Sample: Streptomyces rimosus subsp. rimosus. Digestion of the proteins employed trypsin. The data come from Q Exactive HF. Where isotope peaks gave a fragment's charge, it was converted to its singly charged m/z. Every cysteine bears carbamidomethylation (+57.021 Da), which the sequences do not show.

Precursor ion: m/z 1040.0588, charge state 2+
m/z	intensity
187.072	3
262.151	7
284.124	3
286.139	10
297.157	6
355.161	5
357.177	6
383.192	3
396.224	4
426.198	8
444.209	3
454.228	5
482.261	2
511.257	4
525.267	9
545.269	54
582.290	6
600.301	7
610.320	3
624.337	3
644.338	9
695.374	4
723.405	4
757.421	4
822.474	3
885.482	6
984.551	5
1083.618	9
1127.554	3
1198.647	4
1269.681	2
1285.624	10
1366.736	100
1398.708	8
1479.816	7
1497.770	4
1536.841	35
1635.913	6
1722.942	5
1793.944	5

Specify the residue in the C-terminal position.
Arginine, i.e. R.

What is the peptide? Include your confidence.
DAVASVGLPADVVQLVPGESR
Match probability: 0.99
Could also be: -

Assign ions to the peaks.
187.07 = b2, 262.15 = y2, 284.12 = int. PAD, 286.14 = b3, 357.18 = b4, 383.19 = int. PADV, 426.20 = b5-H2O, 444.21 = b5, 482.26 = int. PADVV, 525.27 = b6-H2O, 545.27 = y5, 582.29 = b7-H2O, 600.30 = b7, 610.32 = int. PADVVQ, 644.34 = y6, 695.37 = b8-H2O, 757.42 = y7, 885.48 = y8, 984.55 = y9, 1083.62 = y10, 1198.65 = y11, 1269.68 = y12, 1366.74 = y13, 1479.82 = y14, 1536.84 = y15, 1635.91 = y16, 1722.94 = y17